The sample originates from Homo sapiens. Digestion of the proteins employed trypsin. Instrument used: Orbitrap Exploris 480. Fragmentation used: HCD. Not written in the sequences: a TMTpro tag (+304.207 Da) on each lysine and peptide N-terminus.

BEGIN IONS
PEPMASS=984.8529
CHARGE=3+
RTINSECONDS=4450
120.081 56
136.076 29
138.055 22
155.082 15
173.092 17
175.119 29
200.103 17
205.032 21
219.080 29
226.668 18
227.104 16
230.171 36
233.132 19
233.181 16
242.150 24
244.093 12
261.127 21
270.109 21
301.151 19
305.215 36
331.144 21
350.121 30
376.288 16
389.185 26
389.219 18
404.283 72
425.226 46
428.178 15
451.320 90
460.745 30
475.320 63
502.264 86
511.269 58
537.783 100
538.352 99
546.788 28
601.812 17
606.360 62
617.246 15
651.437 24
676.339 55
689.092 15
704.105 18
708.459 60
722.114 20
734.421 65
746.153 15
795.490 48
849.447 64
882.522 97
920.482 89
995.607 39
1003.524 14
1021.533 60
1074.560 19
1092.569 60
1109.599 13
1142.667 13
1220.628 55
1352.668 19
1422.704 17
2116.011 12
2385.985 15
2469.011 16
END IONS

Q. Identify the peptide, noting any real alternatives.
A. {"VAMQDATAQMAM(+15.99)LQFISSGLSK": 0.99}

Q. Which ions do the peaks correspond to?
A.
120.08 → Imm-F
155.08 → int(AT-H2O)
173.09 → int(AT)
200.10 → int(AQ)
219.08 → int(AM(+15.99))
233.13 → int(M(+15.99)L-CO)
242.15 → int(LQ)
244.09 → int(QD)
261.13 → int(M(+15.99)L)
301.15 → int(TAQ)
305.22 → whole tag
331.14 → int(AMQ)
350.12 → int(MAM(+15.99))
376.29 → a(1)
389.19 → int(M(+15.99)LQ)
389.22 → int(LQF)
404.28 → b(1)
451.32 → y(1)
475.32 → b(2)
538.35 → y(2)
606.36 → b(3)
651.44 → y(3)
708.46 → y(4)
734.42 → b(4)
795.49 → y(5)
849.45 → b(5)
882.52 → y(6)
920.48 → b(6)
995.61 → y(7)
1003.52 → b(7)-H2O
1021.53 → b(7)
1074.56 → b(8)-H2O
1092.57 → b(8)
1142.67 → y(8)
1220.63 → b(9)
1422.70 → b(11)

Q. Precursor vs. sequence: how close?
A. That is an error of -1.6 ppm, since the calculated m/z is 984.8545.

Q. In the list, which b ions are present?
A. b1, b2, b3, b4, b5, b6, b7, b8, b9 and b11.